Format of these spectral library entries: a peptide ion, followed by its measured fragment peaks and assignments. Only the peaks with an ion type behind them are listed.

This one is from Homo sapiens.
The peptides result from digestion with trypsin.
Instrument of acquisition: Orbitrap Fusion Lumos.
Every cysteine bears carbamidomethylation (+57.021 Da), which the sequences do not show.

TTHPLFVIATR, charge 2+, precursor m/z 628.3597
175.119/34 (y1)
183.149/37 (int(PL-CO))
211.144/29 (int(PL))
235.118/45 (int(HP))
239.113/19 (int(TH))
322.151/143 (b3-H2O)
340.162/175 (b3)
347.203/13 (y3)
358.213/31 (int(PLF))
457.282/33 (int(PLFV))
458.785/29 (y8²⁺)
460.288/32 (y4)
518.309/129 (y9-H2O²⁺)
527.314/101 (y9²⁺)
559.356/37 (y5)
570.364/25 (int(PLFVI))
706.425/111 (y6)
819.508/87 (y7)
899.539/20 (y8-NH3)
916.562/999 (y8)
1053.620/37 (y9)
Estimated probability: 0.99

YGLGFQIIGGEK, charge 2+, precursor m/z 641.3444
120.080/763 (imm F)
129.102/265 (y1-H2O)
136.075/681 (imm Y)
147.113/122 (y1)
193.097/81 (a2)
221.092/374 (b2)
228.133/77 (int(GLG))
242.149/90 (int(QI))
244.093/93 (int(GGE))
276.134/320 (int(FQ))
333.156/116 (int(GFQ))
357.176/89 (int(IGGE))
390.197/416 (y4)
446.242/110 (int(LGFQ))
503.281/370 (y5)
616.362/273 (y6)
632.335/59 (parent-H2O²⁺)
727.404/94 (y7-NH3)
744.423/299 (y7)
891.489/209 (y8)
948.514/999 (y9)
989.504/106 (b10-NH3)
1006.522/150 (b10)
1061.599/157 (y10)
1118.617/264 (y11)
Estimated probability: 0.99